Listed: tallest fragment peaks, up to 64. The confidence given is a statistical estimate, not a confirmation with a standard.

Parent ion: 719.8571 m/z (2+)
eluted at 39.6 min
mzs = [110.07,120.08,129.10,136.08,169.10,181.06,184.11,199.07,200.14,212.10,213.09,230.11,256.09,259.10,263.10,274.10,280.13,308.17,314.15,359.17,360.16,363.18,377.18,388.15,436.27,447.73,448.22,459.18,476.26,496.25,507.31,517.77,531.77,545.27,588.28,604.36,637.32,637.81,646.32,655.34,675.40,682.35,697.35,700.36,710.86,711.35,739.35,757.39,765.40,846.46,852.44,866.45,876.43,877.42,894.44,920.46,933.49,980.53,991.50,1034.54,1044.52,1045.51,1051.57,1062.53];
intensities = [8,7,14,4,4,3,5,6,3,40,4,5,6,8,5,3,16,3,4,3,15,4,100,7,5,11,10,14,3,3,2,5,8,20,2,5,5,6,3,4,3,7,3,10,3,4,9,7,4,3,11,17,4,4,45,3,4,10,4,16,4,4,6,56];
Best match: [+42.0106]-SSGNAKIGHPAPNF
Confidence: high
Formula: C63H95N19O20
Calculated monoisotopic mass: 1437.7001 Da
Precursor neutral mass: 1437.700 Da
Residues the ladder does not order: S2-G3
Assigned peaks: [(280.13, "y(2)"), (377.18, "y(3)"), (448.22, "y(4)"), (545.27, "y(5)"), (739.35, "y(7)"), (852.44, "y(8)"), (980.53, "y(9)"), (1051.57, "y(10)"), (655.34, "y(13)^2"), (274.10, "b(3)"), (388.15, "b(4)"), (459.18, "b(5)"), (700.36, "b(7)"), (757.39, "b(8)"), (894.44, "b(9)"), (447.73, "b(9)^2"), (991.50, "b(10)"), (496.25, "b(10)^2"), (1062.53, "b(11)"), (531.77, "b(11)^2"), (637.32, "b(13)^2"), (263.10, "y(2)-17"), (359.17, "y(3)-18"), (360.16, "y(3)-17"), (1034.54, "y(10)-17"), (517.77, "y(10)-17^2"), (199.07, "b(2)-18"), (256.09, "b(3)-18"), (682.35, "b(7)-18"), (876.43, "b(9)-18"), (877.42, "b(9)-17"), (1044.52, "b(11)-18"), (1045.51, "b(11)-17"), (866.45, "a(9)"), (710.86, "precursor-18^2"), (711.35, "precursor-17^2"), (169.10, "int. PA"), (184.11, "int. PN-28"), (200.14, "int. AK"), (212.10, "int. PN"), (259.10, "int. SGN"), (308.17, "int. IGH"), (363.18, "int. GHPA"), (436.27, "int. KIGH"), (110.07, "immonium H"), (120.08, "immonium F"), (637.81, "b(13)^2 isotope")]

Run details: Organisms in this study: Escherichia coli and Homo sapiens. The samples were not digested with a protease. Instrument and fragmentation method: Orbitrap Exploris 480, HCD.